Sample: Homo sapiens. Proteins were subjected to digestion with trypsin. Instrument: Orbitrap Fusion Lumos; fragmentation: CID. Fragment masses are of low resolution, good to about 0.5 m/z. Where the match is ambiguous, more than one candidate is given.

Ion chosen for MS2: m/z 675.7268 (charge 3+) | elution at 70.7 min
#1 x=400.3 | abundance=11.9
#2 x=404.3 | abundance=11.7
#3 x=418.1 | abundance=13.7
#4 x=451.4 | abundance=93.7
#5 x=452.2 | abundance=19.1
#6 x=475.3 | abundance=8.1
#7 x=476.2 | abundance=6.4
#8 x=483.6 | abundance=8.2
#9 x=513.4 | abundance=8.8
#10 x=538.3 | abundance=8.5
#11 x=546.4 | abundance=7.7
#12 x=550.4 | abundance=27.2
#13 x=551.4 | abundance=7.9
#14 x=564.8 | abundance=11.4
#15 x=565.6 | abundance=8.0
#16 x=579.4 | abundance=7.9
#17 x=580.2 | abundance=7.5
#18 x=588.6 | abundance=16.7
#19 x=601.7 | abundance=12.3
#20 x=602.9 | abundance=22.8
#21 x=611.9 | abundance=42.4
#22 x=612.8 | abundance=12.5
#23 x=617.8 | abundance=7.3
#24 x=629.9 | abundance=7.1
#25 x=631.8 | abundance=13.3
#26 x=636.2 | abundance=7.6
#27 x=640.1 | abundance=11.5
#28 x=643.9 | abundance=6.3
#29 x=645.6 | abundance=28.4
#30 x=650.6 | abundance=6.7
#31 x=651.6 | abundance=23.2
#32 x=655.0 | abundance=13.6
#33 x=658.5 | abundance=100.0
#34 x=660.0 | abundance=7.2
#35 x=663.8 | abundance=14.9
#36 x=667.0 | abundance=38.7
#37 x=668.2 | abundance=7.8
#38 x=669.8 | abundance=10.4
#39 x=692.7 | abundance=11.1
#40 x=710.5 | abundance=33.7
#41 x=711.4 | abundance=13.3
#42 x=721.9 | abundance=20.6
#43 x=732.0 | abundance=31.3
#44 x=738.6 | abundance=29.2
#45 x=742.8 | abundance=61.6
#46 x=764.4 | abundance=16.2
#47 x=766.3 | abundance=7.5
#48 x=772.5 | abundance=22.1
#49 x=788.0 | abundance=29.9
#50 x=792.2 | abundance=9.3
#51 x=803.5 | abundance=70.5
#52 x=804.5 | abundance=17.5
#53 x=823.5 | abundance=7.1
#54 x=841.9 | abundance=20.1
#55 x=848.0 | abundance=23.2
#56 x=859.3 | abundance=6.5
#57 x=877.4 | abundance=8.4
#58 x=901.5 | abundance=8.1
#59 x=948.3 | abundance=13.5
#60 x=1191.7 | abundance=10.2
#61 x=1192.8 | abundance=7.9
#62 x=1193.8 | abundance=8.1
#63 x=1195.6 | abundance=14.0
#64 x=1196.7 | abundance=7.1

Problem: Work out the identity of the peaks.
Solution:
451.4 y1 +K(tmtpro)
550.4 y2 +V
710.5 y3 +C(cam)
823.5 y4 +L
611.9 y8++
546.4 b2 +(tmtpro)-QL
803.5 b5 +ASV
538.3 b8++ +PSS
601.7 b9++ +Q
658.5 b10++ +L
738.6 b11++ +C(cam)
788.0 b12++ or y12-H2O++
669.8 prec-H2O+++
452.2 y1 13C
551.4 y2 13C
711.4 y3 13C
804.5 b5 13C

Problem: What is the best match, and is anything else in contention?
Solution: (tmtpro)-QLASVPSSQLC(cam)VK(tmtpro) (very strong, 98%)

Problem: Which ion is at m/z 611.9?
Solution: The m/z 611.9 peak is y8++, meaning the last 8 residues (PSSQLCVK), charge 2+.

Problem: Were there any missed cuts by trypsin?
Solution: No site was missed.

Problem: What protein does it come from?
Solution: Probable E3 ubiquitin-protein ligase HECTD4 (HECTD4, Q9Y4D8), residues 3612 to 3624.

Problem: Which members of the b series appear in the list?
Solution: b2, b5, b8, b9, b10 and b11.